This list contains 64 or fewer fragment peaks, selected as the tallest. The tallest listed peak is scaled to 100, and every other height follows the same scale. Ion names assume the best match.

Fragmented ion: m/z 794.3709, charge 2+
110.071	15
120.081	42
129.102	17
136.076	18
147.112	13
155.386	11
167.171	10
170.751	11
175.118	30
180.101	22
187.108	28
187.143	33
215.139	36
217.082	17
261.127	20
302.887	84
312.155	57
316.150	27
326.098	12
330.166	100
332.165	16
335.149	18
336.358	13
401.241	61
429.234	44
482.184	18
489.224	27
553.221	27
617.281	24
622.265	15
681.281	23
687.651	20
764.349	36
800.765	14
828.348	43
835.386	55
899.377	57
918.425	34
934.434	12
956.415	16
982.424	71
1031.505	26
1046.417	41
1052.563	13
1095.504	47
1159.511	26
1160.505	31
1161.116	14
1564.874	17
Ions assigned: y1 +R at 175.118; y2 +C(cam) at 335.149; y3 +M(ox) at 482.184; y4 +A at 553.221; y5 +Q at 681.281; y6 +F at 828.348; y7 +A at 899.377; y8 +M(ox) at 1046.417; y9 +I at 1159.511; b2 +IT at 215.139; b3 +D at 330.166; b4 +V at 429.234; y4-CH4SO at 489.224; y5-CH4SO at 617.281; y6-CH4SO at 764.349; y7-CH4SO at 835.386; y8-CH4SO at 982.424; y9-CH4SO at 1095.504; b3-H2O at 312.155; a2 at 187.143; a4 at 401.241; internal TD at 217.082; internal IM(ox) at 261.127; internal TDV at 316.150; internal IM(ox)A at 332.165; F immonium at 120.081; y9 M+1 at 1160.505
Possible peptides:
- ITDVIM(ox)AFQAM(ox)C(cam)R: confident
Modified residues: oxidation on M6, oxidation on M11 and carbamidomethylation on C12
Chemical formula: C66H110N18O21S3
Monoisotopic mass: 1586.7255 Da
Precursor error: +1.1 ppm
Matched intensity: 70%
Bond coverage: 11 of 12
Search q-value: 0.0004

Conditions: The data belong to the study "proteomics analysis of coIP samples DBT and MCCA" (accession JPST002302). The sample is from Mus musculus. The sample: treatment: IgG control pull-down. Cleavage enzyme: trypsin. Fragmentation was carried out by HCD, with Q Exactive as the instrument.